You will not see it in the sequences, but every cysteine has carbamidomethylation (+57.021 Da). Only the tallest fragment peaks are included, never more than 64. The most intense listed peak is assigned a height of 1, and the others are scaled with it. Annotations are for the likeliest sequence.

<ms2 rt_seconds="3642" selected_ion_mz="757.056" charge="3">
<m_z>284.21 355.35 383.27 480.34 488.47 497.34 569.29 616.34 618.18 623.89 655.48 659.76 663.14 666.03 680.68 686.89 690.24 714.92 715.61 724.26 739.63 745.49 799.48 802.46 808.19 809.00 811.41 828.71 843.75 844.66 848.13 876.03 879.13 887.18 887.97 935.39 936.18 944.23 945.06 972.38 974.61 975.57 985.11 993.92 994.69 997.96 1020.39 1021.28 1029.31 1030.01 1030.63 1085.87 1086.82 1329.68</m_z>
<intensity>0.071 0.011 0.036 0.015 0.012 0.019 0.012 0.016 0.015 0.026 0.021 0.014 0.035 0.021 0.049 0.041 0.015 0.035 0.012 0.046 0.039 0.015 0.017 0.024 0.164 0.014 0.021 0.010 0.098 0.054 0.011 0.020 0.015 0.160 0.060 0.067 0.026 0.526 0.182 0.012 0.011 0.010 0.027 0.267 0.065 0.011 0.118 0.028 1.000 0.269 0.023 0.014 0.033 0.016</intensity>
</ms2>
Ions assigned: y18++ at 1029.31, y16++ at 944.23, y17++ at 993.92, y13++ at 808.19, y15++ at 887.18, y18-H2O++ or y18-NH3++ at 1020.39, y14++ at 843.75, b3 at 284.21, y19+++ at 724.26, b4 at 383.27, y12++ at 714.92, y6 at 802.46, b7 at 655.48, y11 at 1329.68
Assignment: VLAVNSAWVNLQTAWCTHAK - 99%
PTMs: only the fixed ones
Calculated mass: 2268.1474 Da
Precursor neutral mass: 2268.146 Da

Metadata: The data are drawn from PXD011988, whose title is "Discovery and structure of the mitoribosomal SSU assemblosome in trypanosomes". This sample is of Trypanosoma brucei brucei TREU927 origin. Recorded for this sample: strain: TREU927; material: affinity-purified mitoribosomal small subunit assembly intermediate. Digestion of the proteins employed trypsin. What were the spectra measured on? LTQ Orbitrap Elite. Fragment masses are of low resolution, good to about 0.5 m/z.